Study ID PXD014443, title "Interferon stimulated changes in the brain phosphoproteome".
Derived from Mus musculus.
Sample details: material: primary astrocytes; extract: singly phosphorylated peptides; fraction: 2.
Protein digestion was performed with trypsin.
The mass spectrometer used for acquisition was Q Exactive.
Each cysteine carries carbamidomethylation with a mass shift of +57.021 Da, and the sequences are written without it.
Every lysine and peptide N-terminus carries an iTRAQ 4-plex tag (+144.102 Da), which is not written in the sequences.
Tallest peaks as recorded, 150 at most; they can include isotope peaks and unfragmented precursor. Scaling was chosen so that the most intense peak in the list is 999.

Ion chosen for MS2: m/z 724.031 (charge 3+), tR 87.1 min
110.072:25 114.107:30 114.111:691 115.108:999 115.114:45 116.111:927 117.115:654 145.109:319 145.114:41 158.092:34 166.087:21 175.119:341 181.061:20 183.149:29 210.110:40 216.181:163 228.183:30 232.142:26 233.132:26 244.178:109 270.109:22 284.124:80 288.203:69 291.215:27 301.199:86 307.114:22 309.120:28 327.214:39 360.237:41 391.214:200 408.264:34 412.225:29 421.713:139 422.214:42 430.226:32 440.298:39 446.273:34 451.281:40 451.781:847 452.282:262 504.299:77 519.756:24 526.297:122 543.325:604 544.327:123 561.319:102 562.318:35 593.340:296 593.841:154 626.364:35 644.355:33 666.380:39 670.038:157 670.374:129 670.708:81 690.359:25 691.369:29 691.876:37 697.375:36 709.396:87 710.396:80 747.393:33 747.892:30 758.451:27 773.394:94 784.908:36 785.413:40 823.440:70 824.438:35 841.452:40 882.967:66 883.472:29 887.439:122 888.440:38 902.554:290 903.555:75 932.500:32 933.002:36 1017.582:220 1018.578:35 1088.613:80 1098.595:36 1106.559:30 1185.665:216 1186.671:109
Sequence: VM[Oxidation]LGET[Phospho]NPADSKPGTIR
Certainty: 99%
Modified residues: oxidation on M2 and phosphorylation on T6
Molecular formula: C83[13C]6H153N24[15N]2O32PS
Monoisotopic mass: 2169.0745 Da
Intensity explained: 83%
Bond coverage: 14 of 16
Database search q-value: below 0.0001
Order not shown by the fragments: T6-N7, G14-T15
What each peak is: y1 (175.119), y2 (288.203), y4 (446.273), y5 (543.325), y6 2+ (408.264), y7 (902.554), y7 2+ (451.781), y8 (1017.582), y9 (1088.613), y10 (1185.665), y10 2+ (593.340), b1 (244.178), b2 (391.214), b3 (504.299), b4 (561.319), b5 (690.359), y1-NH3 (158.092), y5-NH3 (526.297), y12-H3PO4 2+ (691.876), y14-H3PO4 2+ (784.908), y15-H3PO4 2+ (841.452), b2-CH4SO (327.214), b3-CH4SO (440.298), b5-CH4SO (626.364), b6-H3PO4 (773.394), b7-H3PO4 (887.439), a1 (216.181), parent-H3PO4 3+ (691.369), PAD internal (284.124), SK internal (360.237), whole tag (145.109), reporter ion (114.107), reporter ion (114.111), reporter ion (115.108), reporter ion (115.114), reporter ion (116.111), reporter ion (117.115), y7 2+ isotope (452.282), y5 isotope (544.327), b4 isotope (562.318), y10 2+ isotope (593.841), y14-H3PO4 2+ isotope (785.413), b7-H3PO4 isotope (888.440), y7 isotope (903.555), y8 isotope (1018.578), y10 isotope (1186.671)